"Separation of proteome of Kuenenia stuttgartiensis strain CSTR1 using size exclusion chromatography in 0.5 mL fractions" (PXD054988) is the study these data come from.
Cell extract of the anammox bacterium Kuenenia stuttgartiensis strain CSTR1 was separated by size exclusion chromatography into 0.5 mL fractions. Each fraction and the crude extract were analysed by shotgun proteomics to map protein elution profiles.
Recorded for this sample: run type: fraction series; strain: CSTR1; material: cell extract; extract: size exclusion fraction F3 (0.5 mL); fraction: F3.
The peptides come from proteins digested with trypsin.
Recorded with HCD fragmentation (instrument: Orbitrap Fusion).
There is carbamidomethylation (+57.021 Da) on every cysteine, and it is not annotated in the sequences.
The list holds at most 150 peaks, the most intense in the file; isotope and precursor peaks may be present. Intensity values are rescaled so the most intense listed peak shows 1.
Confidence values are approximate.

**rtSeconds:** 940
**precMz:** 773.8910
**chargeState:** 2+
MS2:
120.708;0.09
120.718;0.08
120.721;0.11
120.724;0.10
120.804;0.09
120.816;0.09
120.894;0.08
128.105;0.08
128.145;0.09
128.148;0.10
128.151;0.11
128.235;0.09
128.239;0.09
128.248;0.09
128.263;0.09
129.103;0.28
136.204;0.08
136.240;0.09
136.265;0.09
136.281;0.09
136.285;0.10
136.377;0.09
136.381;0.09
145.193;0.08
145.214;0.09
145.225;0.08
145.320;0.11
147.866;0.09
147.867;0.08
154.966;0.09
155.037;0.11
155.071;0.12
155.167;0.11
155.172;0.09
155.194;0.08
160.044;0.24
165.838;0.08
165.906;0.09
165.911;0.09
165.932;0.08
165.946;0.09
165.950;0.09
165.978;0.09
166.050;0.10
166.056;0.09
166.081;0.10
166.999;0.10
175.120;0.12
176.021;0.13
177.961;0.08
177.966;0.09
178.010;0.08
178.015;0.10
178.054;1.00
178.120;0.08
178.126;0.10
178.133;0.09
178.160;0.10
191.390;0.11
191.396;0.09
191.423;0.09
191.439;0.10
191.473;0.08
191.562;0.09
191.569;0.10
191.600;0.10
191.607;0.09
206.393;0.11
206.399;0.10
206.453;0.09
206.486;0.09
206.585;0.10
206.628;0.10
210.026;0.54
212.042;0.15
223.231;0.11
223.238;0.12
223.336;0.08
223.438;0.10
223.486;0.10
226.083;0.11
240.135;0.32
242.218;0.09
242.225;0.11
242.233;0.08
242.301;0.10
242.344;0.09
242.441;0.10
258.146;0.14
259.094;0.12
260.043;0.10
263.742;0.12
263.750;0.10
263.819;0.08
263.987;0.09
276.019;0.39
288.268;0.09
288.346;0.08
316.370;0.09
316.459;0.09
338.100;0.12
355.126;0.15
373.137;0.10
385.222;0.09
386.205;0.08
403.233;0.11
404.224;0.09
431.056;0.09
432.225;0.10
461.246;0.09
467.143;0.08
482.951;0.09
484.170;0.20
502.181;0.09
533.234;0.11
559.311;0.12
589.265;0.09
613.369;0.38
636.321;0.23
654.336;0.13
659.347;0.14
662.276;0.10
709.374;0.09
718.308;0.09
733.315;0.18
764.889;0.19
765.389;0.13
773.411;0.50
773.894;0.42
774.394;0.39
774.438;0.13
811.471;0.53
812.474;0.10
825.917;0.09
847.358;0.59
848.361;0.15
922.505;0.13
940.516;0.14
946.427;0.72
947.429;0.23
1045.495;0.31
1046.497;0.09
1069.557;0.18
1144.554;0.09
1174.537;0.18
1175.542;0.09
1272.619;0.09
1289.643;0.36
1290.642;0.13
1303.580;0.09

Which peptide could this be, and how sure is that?
EKGYEEPTPIQQK [secure, 99%]

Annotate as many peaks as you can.
811.47 -> y7, 773.89 -> parent++, 774.39 -> parent++ 13C, 613.37 -> y5, 1289.64 -> y11, 240.14 -> b2-H2O, 129.10 -> y1-H2O, 636.32 -> y11-H2O++, 764.89 -> parent-H2O++, 1069.56 -> y9, 940.52 -> y8, 258.15 -> b2, 1290.64 -> y11 13C, 922.51 -> y8-H2O, 765.39 -> parent-H2O++ 13C, 403.23 -> y3, 812.47 -> y7 13C, 709.37 -> y12++, 1272.62 -> b11, 718.31 -> b6-H2O, 1144.55 -> b10, 385.22 -> y3-H2O, 589.27 -> b5-H2O, 386.21 -> y3-NH3